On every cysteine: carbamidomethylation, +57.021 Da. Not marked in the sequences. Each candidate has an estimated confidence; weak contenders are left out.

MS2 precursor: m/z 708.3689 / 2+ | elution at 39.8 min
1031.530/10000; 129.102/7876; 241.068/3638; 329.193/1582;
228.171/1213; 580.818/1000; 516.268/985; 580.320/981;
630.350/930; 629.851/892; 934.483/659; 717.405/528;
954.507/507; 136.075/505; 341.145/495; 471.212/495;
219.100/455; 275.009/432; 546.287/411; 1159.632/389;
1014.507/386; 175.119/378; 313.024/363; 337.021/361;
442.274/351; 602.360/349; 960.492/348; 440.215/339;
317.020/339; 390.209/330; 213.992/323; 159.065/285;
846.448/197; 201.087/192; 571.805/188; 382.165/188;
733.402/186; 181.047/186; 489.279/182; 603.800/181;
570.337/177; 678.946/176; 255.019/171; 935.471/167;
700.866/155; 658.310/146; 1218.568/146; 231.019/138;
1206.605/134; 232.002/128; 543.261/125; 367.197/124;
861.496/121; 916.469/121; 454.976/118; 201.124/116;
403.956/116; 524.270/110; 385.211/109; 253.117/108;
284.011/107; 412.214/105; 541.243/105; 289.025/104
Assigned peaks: y9 = 1031.530, y10++ M+1 = 580.818, y9++ = 516.268, y10++ = 580.320, y11++ M+1 = 630.350, y11++ = 629.851, y8 = 934.483, y10 = 1159.632, y9-NH3 = 1014.507, y1 = 175.119, y5 = 602.360, y3 = 390.209, y10-NH3++ = 571.805, y6 = 733.402, y4 = 489.279, int(PSNML) = 543.261, b3-H2O = 367.197, y8-H2O = 916.469, b3 = 385.211
Top candidate: (ac)-DVKPSNMLVNTR, probability 99%
Cleavages seen: 9 of 11
Protein: Dual specificity mitogen-activated protein kinase kinase 5 (MAP2K5, Q13163)
Residues: 283-294
Order taken from the database: S5-N6, N10-T11

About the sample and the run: This sample is of Homo sapiens origin. The proteins had been digested by trypsin. The experiment used HCD for fragmentation.